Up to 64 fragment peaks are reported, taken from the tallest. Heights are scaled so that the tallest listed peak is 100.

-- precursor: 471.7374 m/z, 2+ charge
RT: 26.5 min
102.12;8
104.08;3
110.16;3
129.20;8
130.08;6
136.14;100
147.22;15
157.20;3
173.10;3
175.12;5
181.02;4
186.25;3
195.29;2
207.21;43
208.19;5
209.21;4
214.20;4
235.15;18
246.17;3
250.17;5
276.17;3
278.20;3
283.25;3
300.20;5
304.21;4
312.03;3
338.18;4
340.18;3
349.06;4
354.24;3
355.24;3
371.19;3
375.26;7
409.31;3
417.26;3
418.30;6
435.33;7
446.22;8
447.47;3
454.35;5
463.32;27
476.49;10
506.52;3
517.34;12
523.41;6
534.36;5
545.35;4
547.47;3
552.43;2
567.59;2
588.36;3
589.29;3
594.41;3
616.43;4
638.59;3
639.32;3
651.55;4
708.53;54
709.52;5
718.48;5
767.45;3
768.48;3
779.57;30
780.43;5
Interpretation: YAGGANYVK, 99%
Mods: none
Monoisotopic mass: 941.4607 Da
Precursor mass error: -0.5 ppm
Share of listed intensity explained: 40%
Backbone bonds with an ion: 7 of 8
Protein match: S-layer-like array-related protein (DR_0383, Q9RXD2)
Species: Deinococcus radiodurans
Residues whose order the peaks leave open: Y7-V8
Fragment matches:
102.12;8 <?>
104.08;3 <?>
110.16;3 <?>
129.20;8 <y1-18>
130.08;6 <?>
136.14;100 <?>
147.22;15 <y1>
157.20;3 <?>
173.10;3 <?>
175.12;5 <?>
181.02;4 <?>
186.25;3 <?>
195.29;2 <?>
207.21;43 <a2>
208.19;5 <?>
209.21;4 <?>
214.20;4 <?>
235.15;18 <b2>
246.17;3 <?>
250.17;5 <?>
276.17;3 <?>
278.20;3 <?>
283.25;3 <?>
300.20;5 <?>
304.21;4 <?>
312.03;3 <?>
338.18;4 <?>
340.18;3 <?>
349.06;4 <?>
354.24;3 <?>
355.24;3 <?>
371.19;3 <?>
375.26;7 <?>
409.31;3 <y3>
417.26;3 <?>
418.30;6 <?>
435.33;7 <?>
446.22;8 <?>
447.47;3 <?>
454.35;5 <?>
463.32;27 <?>
476.49;10 <?>
506.52;3 <?>
517.34;12 <b6-17>
523.41;6 <y4>
534.36;5 <b6>
545.35;4 <?>
547.47;3 <?>
552.43;2 <?>
567.59;2 <?>
588.36;3 <?>
589.29;3 <?>
594.41;3 <y5>
616.43;4 <?>
638.59;3 <?>
639.32;3 <?>
651.55;4 <y6>
708.53;54 <y7>
709.52;5 <y7 13C>
718.48;5 <?>
767.45;3 <?>
768.48;3 <?>
779.57;30 <y8>
780.43;5 <y8 13C>

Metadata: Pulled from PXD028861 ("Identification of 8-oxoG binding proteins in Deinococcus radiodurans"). Species: Deinococcus radiodurans R1 = ATCC 13939 = DSM 20539. The sample: strain: R1 (ATCC 13939); material: whole-cell lysate; genotype: wild type; treatment: 8-oxoG-modified RNA bait; medium: TGY; time: harvested at OD600 0.8; extract: RNA affinity pull-down eluate. Cleavage enzyme: trypsin. MS2 fragmentation method: HCD. Fragments were measured at unit resolution, so match them within 0.5 m/z.